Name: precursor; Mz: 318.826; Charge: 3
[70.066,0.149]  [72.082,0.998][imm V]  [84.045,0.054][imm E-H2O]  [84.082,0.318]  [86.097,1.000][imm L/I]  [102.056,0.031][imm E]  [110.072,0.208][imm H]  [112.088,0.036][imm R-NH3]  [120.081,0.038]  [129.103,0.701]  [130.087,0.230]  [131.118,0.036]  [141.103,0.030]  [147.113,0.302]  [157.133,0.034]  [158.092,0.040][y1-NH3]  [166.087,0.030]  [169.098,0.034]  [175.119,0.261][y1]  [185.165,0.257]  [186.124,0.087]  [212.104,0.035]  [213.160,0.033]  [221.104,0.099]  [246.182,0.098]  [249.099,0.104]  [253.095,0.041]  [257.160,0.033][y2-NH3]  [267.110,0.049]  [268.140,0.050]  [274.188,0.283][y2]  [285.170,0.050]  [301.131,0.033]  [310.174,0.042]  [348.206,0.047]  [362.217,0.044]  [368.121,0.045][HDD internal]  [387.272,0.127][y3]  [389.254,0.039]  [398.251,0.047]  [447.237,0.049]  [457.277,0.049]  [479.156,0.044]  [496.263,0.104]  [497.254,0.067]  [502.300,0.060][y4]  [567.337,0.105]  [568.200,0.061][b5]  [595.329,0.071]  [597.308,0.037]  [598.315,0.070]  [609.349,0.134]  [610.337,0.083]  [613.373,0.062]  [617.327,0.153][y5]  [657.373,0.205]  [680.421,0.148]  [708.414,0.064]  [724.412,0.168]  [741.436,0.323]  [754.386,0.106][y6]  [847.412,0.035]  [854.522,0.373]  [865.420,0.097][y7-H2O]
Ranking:
1. AEHDDLVR | 99%
PTMs: none; Calculated mass: 953.4567 Da; Intensity explained: 41%; Bond coverage: 6 of 7; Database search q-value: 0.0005; From protein: Transketolase (SMACR_04018, A0A8S8ZPE7); Protein positions: 326-333; Precursor neutral mass: 953.456 Da

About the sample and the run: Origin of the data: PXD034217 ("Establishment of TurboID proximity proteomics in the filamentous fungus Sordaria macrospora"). Source species: Sordaria macrospora. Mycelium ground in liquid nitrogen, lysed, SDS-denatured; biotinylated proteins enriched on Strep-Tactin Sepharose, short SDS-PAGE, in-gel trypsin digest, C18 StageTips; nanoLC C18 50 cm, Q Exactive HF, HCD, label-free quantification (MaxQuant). Experimental condition: material: mycelium; medium: Sordaria Westergaard's medium with 50 nM biotin and 40 mg/L arginine; time: 4 days growth; treatment: biotin boost 10 µM, 30 min; extract: biotin affinity purification (Strep-Tactin). Peptides were generated by digestion with trypsin. Instrument = Q Exactive HF. Charge deconvolution was applied to those fragments whose charge was readable.